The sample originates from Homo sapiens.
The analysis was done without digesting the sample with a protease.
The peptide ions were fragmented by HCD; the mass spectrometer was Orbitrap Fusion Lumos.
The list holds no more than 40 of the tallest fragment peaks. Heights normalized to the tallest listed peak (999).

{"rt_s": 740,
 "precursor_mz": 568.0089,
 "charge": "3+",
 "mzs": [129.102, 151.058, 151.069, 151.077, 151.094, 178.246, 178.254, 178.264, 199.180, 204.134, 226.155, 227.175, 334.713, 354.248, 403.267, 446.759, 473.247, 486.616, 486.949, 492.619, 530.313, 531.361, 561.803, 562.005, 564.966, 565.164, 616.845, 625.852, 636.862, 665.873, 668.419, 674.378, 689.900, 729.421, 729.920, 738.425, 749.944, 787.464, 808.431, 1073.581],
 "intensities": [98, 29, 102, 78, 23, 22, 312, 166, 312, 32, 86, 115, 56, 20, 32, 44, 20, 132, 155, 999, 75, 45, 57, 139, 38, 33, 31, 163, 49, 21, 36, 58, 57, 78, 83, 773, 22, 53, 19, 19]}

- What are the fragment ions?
  y2 +GK 204.134
y4 +AK 403.267
y5 +K 531.361
y6 +H 668.419
y6++ 334.713
y8++ +SH 446.759
y10++ +TE 561.803
y11++ +K 625.852
y12++ +K 689.900
y13++ +P 738.425
y13+++ 492.619
y14+++ +L 530.313
b2 +LL 227.175
b13++ 749.944
y1-H2O 129.102
y11-H2O++ 616.845
y13-H2O++ 729.421
a2 199.180
precursor-H2O+++ 562.005
internal PK 226.155
internal PKK 354.248
y13-H2O++ 13C 729.920

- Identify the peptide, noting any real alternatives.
    LLPKKTESHHKAKGK (99%)